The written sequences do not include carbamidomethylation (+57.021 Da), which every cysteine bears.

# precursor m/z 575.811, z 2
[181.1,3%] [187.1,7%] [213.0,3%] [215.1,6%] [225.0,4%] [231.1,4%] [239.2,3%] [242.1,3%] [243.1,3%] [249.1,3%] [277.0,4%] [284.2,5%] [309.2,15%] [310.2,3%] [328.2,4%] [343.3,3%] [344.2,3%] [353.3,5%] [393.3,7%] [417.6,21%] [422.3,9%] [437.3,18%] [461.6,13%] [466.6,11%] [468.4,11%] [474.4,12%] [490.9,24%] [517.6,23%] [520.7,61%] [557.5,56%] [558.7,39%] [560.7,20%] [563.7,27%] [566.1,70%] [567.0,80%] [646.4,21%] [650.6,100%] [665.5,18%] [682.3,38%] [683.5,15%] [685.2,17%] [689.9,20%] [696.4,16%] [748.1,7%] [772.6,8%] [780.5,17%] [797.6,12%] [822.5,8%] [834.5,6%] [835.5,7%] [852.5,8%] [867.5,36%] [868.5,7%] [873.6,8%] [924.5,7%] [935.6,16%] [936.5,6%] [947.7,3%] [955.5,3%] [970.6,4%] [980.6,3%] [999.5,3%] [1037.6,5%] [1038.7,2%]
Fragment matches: 567.0 [prec-H2O++] | 867.5 [y7+] | 490.9 [y8++] | 665.5 [y5+] | 780.5 [y6+] | 309.2 [y2+] | 468.4 [b5-H2O+] | 422.3 [y3+] | 868.5 [y7+ 13C] | 284.2 [b3+] | 1037.6 [y9+] | 353.3 [b4-H2O+] | 970.6 [b9+] | 980.6 [y8+] | 181.1 [y1+] | 343.3 [a4+] | 1038.7 [y9+ 13C]
Best hit: LGLSDNEIQR[+6.0201]
Posterior probability: 0.99
Modified residues: a heavy SILAC label on R10
Chemical formula: C41[13C]6H81N15O18
Theoretical neutral mass: 1149.6085 Da
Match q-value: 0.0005
Precursor neutral mass: 1149.607 Da
Stretches of unproven order: N6-E7

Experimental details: The sample was obtained from Homo sapiens. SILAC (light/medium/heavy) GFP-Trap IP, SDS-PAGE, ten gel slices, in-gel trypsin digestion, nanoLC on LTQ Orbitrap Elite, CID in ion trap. Recorded for this sample: strain: Flp-In T-REx 293; material: cells; time: 3 h induction. Digestion protease: trypsin. The measurements were made on LTQ Orbitrap Elite. Fragment masses are of low resolution, good to about 0.5 m/z.